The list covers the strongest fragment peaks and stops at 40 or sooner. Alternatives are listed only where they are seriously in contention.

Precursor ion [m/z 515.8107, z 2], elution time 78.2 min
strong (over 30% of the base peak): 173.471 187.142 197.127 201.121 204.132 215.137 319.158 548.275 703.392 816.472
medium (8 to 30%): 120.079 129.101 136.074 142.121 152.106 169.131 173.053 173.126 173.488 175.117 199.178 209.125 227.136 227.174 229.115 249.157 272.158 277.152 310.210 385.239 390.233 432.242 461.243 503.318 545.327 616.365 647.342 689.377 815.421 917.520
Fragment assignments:
m/z 204.13: y2 +GK
m/z 319.16: y3 +D
m/z 432.24: y4 +I
m/z 545.33: y5 +L
m/z 616.37: y6 +A
m/z 703.39: y7 +S
m/z 816.47: y8 +L
m/z 917.52: y9 +T
m/z 215.14: b2 +LT
m/z 129.10: y1-H2O
m/z 197.13: b2-H2O
m/z 310.21: b3-H2O
m/z 187.14: a2
m/z 173.05: int DG
m/z 173.13: int LS-CO
m/z 199.18: int LI-CO
m/z 201.12: int LS
m/z 227.17: int LI
m/z 229.12: int ID
m/z 272.16: int LSA
m/z 385.24: int LSAL
Candidate: LTLSALIDGK
Match probability: 50%
Other candidates: LTLSALLDGK, 50%
Neutral mass: 1029.607 Da

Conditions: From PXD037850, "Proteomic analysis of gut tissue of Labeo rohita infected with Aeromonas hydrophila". Biological source: Labeo rohita. Sample conditions: material: intestine tissue; treatment: vehicle (PBS injection); time: 48 hours post infection. Protease: trypsin. Instrument: Orbitrap Fusion (fragmentation by HCD).